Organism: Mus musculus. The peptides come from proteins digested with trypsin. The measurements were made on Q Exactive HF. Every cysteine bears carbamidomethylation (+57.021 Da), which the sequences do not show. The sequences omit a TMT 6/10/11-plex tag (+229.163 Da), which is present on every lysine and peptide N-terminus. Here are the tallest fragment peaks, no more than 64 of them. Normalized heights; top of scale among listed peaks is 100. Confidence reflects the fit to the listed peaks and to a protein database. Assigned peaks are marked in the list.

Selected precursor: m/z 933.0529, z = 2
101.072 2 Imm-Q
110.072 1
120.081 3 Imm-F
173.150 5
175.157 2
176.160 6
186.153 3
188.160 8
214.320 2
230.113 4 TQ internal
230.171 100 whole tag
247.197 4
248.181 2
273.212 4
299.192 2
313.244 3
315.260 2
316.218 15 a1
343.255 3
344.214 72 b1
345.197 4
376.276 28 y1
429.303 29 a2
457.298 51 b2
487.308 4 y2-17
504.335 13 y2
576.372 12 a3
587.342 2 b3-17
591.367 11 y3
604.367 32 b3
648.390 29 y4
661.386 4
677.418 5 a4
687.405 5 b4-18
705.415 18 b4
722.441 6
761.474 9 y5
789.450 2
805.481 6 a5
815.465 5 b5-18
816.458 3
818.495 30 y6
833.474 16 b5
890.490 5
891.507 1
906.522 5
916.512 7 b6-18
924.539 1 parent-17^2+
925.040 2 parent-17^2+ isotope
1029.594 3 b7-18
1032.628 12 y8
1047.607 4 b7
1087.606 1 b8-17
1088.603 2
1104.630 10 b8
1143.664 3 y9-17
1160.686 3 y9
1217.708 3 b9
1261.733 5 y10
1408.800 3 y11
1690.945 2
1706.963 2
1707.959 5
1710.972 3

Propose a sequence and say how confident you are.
{"NLFTQTLGLGSQK": 0.99}

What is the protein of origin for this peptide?
NAD-dependent protein deacetylase sirtuin-2 (Sirt2, Q8VDQ8), residues 43 to 55.

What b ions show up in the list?
b1, b2, b3, b4, b5, b7, b8 and b9.